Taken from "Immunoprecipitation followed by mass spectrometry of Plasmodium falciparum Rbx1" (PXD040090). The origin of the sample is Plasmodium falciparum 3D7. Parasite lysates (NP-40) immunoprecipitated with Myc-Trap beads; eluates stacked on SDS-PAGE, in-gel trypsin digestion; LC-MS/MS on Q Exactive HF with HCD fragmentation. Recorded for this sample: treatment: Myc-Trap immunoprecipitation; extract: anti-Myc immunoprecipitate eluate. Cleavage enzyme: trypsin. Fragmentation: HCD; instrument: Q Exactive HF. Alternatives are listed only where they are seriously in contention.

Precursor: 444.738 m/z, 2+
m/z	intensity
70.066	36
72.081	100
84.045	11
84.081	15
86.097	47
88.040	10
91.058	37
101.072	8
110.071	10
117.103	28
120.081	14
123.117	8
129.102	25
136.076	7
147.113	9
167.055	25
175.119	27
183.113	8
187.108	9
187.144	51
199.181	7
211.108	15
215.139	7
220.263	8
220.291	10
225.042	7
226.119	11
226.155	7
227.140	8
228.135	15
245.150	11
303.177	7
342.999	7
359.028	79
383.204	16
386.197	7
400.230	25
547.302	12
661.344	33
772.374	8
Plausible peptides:
1) VQNFPQR: 99%
Molecular formula: C39H61N13O11; Matched intensity: 42%
Fragment annotation:
  70.066 immonium P
  72.081 immonium V
  84.045 immonium Q-NH3
  101.072 immonium Q
  120.081 immonium F
  175.119 y1
  211.108 b2-NH3
  228.135 b2
  303.177 y2
  383.204 y3-NH3
  400.230 y3
  547.302 y4
  661.344 y5
  772.374 y6-NH3